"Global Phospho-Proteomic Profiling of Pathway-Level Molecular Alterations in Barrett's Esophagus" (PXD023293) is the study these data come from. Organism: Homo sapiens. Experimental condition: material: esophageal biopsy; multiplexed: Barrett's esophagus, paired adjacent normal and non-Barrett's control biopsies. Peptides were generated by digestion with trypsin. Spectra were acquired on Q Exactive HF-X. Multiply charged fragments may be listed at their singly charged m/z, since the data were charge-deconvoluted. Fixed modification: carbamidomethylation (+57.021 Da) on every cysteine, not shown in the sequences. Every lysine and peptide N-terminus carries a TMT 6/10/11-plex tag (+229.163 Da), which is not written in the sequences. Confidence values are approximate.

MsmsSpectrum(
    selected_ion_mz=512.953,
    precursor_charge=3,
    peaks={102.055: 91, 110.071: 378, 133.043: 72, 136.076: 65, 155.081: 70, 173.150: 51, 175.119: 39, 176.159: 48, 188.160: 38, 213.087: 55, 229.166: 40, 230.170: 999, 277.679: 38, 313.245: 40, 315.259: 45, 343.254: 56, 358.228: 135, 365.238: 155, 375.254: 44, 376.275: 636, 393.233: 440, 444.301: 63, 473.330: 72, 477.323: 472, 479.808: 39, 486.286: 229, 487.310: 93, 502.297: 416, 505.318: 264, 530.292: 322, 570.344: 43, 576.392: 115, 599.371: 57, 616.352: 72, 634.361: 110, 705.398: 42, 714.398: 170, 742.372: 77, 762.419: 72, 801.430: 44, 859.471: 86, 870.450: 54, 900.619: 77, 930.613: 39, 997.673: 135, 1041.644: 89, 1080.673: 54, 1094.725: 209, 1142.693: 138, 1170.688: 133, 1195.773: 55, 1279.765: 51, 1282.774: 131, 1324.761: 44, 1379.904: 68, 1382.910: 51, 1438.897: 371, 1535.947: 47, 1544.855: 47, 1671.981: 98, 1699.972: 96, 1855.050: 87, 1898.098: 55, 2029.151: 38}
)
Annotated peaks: {"376.275": "y1 +K", "477.323": "y2 +T", "576.392": "y3 +V", "358.228": "b1 +Q", "486.286": "b2 +Q", "599.371": "b3 +L", "714.398": "b4 +D", "801.430": "b5 +S", "133.043": "immonium C(cam)", "230.170": "tag ion"}
Putative peptide: QQLDSCVTK
Confidence: 99%
Mods: only the fixed ones
Elemental formula: C59[13C]8H115N15[15N]2O21S
Calculated monoisotopic mass: 1535.8383 Da
From protein: Protein FAM136A (FAM136A, Q96C01)
Protein's organism: Homo sapiens
Observed mass: 1535.837 Da
Stretches of unproven order: none